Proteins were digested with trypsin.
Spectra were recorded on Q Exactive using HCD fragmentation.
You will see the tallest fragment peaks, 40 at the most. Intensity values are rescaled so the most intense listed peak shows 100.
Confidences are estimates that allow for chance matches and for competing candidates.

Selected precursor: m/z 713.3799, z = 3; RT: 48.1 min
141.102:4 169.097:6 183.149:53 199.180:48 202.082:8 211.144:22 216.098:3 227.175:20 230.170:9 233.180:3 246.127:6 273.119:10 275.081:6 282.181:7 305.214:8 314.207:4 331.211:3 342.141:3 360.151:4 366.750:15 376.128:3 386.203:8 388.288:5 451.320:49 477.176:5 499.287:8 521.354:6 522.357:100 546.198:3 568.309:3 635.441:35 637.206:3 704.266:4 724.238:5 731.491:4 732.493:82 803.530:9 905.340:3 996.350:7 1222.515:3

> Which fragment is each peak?
y2 at 522.357, y4 at 732.493, internal PL-CO at 183.149, y1 at 451.320, a2 at 199.180, y3 at 635.441, internal PL at 211.144, b2 at 227.175, y4^2 at 366.750, internal SNA at 273.119, y5 at 803.530, b5 at 499.287, internal ISNA at 386.203, internal SN at 202.082, whole tag at 305.214, internal LAP at 282.181, internal NC[Carbamidomethyl] at 275.081, internal AP at 169.097, internal C[Carbamidomethyl]TTN at 477.176, internal AP-CO at 141.102, b3 at 314.207, internal SNAS at 360.151, internal TNC[Carbamidomethyl] at 376.128, b6-H2O at 568.309, internal TN at 216.098, b11 at 1222.515

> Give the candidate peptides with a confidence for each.
IISNASC[Carbamidomethyl]TTNC[Carbamidomethyl]LAPLAK[TMTpro] (99%)

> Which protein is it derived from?
Glyceraldehyde-3-phosphate dehydrogenase (GAPDH, P04406), residues 146 to 162.

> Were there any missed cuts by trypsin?
No site was missed.

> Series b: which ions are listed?
b2, b3, b5 and b11.